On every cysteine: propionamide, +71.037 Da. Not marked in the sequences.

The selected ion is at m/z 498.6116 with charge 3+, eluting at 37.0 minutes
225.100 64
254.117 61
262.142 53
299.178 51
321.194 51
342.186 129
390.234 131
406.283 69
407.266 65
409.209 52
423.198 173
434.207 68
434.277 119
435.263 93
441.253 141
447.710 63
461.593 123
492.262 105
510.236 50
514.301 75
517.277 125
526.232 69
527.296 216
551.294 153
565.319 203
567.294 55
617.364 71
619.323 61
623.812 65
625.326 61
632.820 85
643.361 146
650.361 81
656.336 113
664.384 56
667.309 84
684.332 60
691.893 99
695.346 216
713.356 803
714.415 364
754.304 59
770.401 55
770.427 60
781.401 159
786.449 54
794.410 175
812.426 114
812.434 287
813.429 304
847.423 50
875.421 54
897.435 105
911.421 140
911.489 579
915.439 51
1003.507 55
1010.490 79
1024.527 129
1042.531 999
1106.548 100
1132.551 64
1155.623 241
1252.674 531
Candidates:
- QLPIMVVGEHKDK 99%
Mods: none | Monoisotopic mass: 1492.8072 Da | Precursor mass error: +3.9 ppm | Bonds covered: 10 of 12 | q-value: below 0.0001 | Protein match: WD repeat-containing protein 47 (WDR47, O94967) | Protein positions: 878-890 | Taxon: Homo sapiens | Observed mass: 1492.813 Da
Assigned peaks: [(262.142, "y2"), (321.194, "b3-H2O"), (342.186, "internal-PIM"), (390.234, "y3"), (423.198, "internal-VGEH"), (434.277, "b4-H2O"), (435.263, "b4-NH3"), (441.253, "internal-PIMV"), (527.296, "y4"), (565.319, "b5-H2O"), (656.336, "y5"), (664.384, "b6-H2O"), (695.346, "y6-H2O"), (713.356, "y6"), (794.410, "y7-H2O"), (812.426, "y7"), (911.489, "y8"), (1024.527, "y9-H2O"), (1042.531, "y9"), (1155.623, "y10"), (1252.674, "y11")]

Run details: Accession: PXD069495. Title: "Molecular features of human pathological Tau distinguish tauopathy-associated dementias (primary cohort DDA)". The sample was sourced from Homo sapiens. Digested with trypsin. Run on timsTOF Pro.